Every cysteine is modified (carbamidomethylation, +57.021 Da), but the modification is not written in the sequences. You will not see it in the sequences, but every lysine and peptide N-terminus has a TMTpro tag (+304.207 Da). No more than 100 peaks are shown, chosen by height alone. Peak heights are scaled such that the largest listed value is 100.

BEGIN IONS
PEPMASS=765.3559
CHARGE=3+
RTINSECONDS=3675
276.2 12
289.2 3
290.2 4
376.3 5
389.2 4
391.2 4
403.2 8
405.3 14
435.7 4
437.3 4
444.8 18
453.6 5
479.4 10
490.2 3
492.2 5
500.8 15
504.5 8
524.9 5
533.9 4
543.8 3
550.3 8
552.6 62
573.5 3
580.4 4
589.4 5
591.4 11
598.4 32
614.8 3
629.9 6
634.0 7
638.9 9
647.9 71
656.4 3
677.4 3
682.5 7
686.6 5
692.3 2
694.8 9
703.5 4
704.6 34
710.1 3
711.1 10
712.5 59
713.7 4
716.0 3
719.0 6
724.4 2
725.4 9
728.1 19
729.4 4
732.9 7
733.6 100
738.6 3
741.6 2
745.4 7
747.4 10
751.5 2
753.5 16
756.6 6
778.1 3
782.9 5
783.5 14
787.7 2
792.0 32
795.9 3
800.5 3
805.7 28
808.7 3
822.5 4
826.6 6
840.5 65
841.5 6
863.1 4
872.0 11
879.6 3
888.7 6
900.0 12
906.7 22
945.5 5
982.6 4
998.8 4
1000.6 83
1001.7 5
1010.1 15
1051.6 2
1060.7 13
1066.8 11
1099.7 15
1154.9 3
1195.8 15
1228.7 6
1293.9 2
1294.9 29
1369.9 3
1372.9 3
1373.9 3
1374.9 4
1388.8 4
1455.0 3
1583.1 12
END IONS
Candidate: AQSLTTCEVCGACFETR
ID confidence: confident, 99%
Formula: C87[13C]7H153N25[15N]2O33S3 | Theoretical neutral mass: 2293.0462 Da | Precursor error: -0.1 ppm | Cleavages seen: 15 of 16 | Source protein: Protein Wiz (WIZ, O95785) | Location: 866-882 | Species: Homo sapiens | Observed mass: 2293.046 Da
Interpreted peaks:
m/z 276.2: y(2)
m/z 405.3: y(3)
m/z 500.8: y(8)++
m/z 504.5: b(2)
m/z 550.3: y(9)++
m/z 552.6: y(4)
m/z 591.4: b(3)
m/z 598.4: b(8)++
m/z 638.9: b(9)-H2O++
m/z 647.9: b(9)++
m/z 694.8: y(11)++
m/z 704.6: b(4)
m/z 712.5: y(5)
m/z 713.7: y(5) isotope
m/z 728.1: b(10)++
m/z 745.4: y(12)++
m/z 747.4: b(11)-H2O++
m/z 756.6: b(11)++
m/z 783.5: y(6)
m/z 792.0: b(12)++
m/z 805.7: b(5)
m/z 822.5: y(7)-H2O
m/z 840.5: y(7)
m/z 841.5: y(7) isotope
m/z 872.0: b(13)++
m/z 888.7: b(6)-H2O
m/z 906.7: b(6)
m/z 982.6: y(8)-H2O
m/z 1000.6: y(8)
m/z 1001.7: y(8) isotope
m/z 1010.1: b(15)++
m/z 1060.7: b(16)++
m/z 1066.8: b(7)
m/z 1099.7: y(9)
m/z 1195.8: b(8)
m/z 1228.7: y(10)
m/z 1294.9: b(9)
m/z 1388.8: y(11)
m/z 1455.0: b(10)

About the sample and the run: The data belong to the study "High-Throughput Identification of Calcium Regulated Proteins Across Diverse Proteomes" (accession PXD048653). The sample analysed here came from Homo sapiens. Experimental condition: strain: HEK293T; material: cell lysate, soluble fraction after heating; treatment: thermal gradient 42-62 °C (PISA). Peptides were produced with trypsin as the protease. Acquired on Orbitrap Eclipse with CID. Fragment m/z values are accurate only to about 0.5.